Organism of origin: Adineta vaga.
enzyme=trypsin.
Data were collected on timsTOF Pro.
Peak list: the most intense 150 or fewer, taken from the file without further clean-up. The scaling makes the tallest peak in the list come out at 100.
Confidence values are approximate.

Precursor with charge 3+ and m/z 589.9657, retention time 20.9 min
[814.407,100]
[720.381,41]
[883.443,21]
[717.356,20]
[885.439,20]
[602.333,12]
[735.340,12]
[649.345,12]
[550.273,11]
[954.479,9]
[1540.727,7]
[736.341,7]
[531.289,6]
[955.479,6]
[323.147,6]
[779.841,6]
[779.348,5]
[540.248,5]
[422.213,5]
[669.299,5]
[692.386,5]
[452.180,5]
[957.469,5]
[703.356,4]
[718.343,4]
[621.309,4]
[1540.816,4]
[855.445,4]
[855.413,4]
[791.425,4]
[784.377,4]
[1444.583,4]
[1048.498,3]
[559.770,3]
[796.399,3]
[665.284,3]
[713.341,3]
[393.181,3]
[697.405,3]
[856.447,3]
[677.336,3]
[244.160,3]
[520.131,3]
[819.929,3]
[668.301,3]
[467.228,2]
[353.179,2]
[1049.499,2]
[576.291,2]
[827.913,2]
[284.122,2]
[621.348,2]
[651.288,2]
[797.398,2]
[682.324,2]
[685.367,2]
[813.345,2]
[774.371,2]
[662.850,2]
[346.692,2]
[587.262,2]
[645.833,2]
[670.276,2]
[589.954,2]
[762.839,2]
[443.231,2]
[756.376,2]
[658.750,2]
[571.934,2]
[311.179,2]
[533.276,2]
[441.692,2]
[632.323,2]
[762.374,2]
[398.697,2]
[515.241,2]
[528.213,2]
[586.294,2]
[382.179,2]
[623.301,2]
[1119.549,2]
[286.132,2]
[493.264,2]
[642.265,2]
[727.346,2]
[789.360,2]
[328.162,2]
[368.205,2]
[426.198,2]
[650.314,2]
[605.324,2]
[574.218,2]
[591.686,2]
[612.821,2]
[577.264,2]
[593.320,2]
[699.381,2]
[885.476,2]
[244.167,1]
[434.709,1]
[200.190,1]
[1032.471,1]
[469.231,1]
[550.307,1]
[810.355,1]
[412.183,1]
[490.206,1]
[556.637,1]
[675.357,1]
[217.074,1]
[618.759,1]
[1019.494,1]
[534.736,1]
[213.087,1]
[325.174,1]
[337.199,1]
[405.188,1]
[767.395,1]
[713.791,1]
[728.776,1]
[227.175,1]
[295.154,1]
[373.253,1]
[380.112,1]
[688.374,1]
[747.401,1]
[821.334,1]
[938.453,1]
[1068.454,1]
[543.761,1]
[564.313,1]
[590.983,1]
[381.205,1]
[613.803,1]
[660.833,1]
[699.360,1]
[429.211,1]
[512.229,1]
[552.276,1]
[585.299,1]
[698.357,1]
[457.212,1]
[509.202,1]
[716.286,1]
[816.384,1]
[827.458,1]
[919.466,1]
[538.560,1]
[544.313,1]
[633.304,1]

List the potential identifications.
ANHVQVAYAPDAQGAQK
Posterior probability: 99%

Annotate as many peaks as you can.
int. PD (213.087), int. APD (284.122), a3 (295.154), b3 (323.147), b6^2+ (325.174), int. AQGA (328.162), y8-18^2+ (398.697), b4-17 (405.188), int. PDAQ (412.183), b4 (422.213), y9-17^2+ (434.709), y9^2+ (443.231), b9-17^2+ (469.231), y5 (531.289), b5 (550.273), y6-17 (585.299), y6 (602.333), a6 (621.348), b6-17 (632.323), b6 (649.345), a7 (692.386), b7-17 (703.356), y7 (717.356), b7 (720.381), y8-18 (796.399), y8-18 M+1 (797.398), y8 (814.407), a8 (855.445), a8 M+1 (856.447), b8 (883.443), y9 (885.439), b9 (954.479), b9 M+1 (955.479), y10 (1048.498), y10 M+1 (1049.499), y11 (1119.549)

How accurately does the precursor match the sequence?
The theoretical value, m/z 589.9639, yields a relative error of +3.0 ppm.

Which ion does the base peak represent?
m/z 814.407 is due to y8, that is, the last 8 residues (PDAQGAQK), charge 1+.

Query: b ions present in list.
b3, b4, b5, b6, b7, b8 and b9.

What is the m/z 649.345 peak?
Ion b6 is the peak at m/z 649.345: the first 6 residues (ANHVQV), charge 1+.